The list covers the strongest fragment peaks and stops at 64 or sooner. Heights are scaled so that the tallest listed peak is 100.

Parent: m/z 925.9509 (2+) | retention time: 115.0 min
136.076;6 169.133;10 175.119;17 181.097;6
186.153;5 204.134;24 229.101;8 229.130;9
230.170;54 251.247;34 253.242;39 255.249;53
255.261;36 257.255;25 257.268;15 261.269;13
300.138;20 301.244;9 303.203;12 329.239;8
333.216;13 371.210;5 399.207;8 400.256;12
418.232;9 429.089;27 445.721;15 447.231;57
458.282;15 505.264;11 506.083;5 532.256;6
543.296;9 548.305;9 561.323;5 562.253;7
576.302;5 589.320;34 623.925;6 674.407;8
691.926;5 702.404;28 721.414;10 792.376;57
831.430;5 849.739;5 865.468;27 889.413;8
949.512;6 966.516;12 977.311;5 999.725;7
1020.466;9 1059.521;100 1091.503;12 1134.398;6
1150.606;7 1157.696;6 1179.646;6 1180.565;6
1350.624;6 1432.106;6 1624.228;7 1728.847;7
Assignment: (+229.16)-MGSATDPMAVVDSNAR
Certainty: 99%
Mods: a TMT 6/10/11-plex tag on the N-terminus | Elemental formula: C72[13C]4H128N21[15N]O27S2 | Calculated mass: 1849.8865 Da | Error: +0.4 ppm | Intensity explained: 39% | Bond coverage: 9 of 15 | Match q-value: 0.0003
Annotated peaks:
175.119  y1
229.130  y2-17
230.170  cleaved tag
300.138  int PMA
333.216  a1
399.207  int PMAV
418.232  b2
447.231  y4
505.264  b3
548.305  a4
562.253  y5
576.302  b4
792.376  b6
831.430  y8
1020.466  b8
1059.521  y10
1091.503  b9

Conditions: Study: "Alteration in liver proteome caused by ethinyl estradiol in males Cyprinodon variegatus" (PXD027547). This one is from Cyprinodon variegatus. Recorded for this sample: run type: fraction series; material: liver; sex: male; TMT mix: 5 ethinyl estradiol 100 ng/L pools and 5 solvent control (DMSO) pools; time: 7 days exposure. Cleaved with trypsin. Note that the instrument was LTQ Orbitrap Elite.